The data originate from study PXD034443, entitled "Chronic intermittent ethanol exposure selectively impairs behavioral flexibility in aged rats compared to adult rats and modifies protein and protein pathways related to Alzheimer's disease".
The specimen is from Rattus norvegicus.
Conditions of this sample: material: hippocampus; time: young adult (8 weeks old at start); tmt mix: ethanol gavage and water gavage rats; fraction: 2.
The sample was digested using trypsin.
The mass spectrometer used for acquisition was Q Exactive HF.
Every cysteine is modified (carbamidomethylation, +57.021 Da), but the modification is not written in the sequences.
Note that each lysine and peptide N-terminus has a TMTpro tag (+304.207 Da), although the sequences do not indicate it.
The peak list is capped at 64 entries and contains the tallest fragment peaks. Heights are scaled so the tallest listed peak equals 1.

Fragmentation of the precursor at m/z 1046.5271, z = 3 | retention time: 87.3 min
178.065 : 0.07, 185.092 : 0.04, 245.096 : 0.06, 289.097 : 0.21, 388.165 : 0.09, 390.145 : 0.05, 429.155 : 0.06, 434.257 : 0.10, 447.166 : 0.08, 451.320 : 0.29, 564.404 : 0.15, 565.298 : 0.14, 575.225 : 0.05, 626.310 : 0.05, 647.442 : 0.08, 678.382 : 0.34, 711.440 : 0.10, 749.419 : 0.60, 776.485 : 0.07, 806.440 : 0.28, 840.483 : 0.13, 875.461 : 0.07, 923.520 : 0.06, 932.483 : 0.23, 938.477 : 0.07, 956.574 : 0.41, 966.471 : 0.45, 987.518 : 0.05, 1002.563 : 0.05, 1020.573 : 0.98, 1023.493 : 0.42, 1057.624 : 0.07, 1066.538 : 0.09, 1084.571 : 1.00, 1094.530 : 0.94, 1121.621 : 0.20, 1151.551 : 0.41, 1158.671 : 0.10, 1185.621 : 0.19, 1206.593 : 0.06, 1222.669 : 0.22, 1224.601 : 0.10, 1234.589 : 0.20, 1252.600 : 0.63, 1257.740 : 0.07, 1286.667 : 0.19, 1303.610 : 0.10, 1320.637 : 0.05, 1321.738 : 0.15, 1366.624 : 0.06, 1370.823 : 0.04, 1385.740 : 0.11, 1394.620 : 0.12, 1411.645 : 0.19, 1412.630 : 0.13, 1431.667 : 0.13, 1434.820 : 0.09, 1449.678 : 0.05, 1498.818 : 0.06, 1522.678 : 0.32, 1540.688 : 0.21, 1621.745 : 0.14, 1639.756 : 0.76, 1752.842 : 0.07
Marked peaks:
  451.320 y1
  564.404 y2
  711.440 y3
  840.483 y4
  987.518 y5
  1084.571 y6
  1185.621 y7
  1286.667 y8
  1385.740 y9
  1498.818 y10
  434.257 b1
  565.298 b2
  678.382 b3
  749.419 b4
  806.440 b5
  966.471 b6
  1023.493 b7
  1094.530 b8
  1151.551 b9
  1252.600 b10
  1412.630 b11
  1540.688 b12
  1639.756 b13
  1752.842 b14
  647.442 y3-CH4SO
  776.485 y4-CH4SO
  923.520 y5-CH4SO
  1020.573 y6-CH4SO
  1121.621 y7-CH4SO
  1222.669 y8-CH4SO
  1321.738 y9-CH4SO
  1434.820 y10-CH4SO
  1234.589 b10-H2O
  1394.620 b11-H2O
  1522.678 b12-H2O
  1621.745 b13-H2O
  938.477 a6
  1066.538 a8
  1224.601 a10
  245.096 PM(ox) internal
  289.097 CQ internal
  388.165 CQV internal
  390.145 TCQ internal
  447.166 GTCQ internal
Proposed sequence: EMLAGCGAGTCQVIVTTPM(ox)EM(ox)LK
Posterior probability: 0.99
PTMs: oxidation on M19 and oxidation on M21 | Elemental formula: C119[13C]14H227N29[15N]4O42S5 | Monoisotopic mass: 3136.5596 Da | Precursor mass error: -0.0 ppm | Bonds covered: 22 of 22 | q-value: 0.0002 | Source protein: Mitochondrial glutamate carrier 1 (Slc25a22, A0A0G2K5L2) | Protein positions: 106-128 | Taxon: Rattus norvegicus | Precursor neutral mass: 3136.559 Da | Residues the ladder does not order: none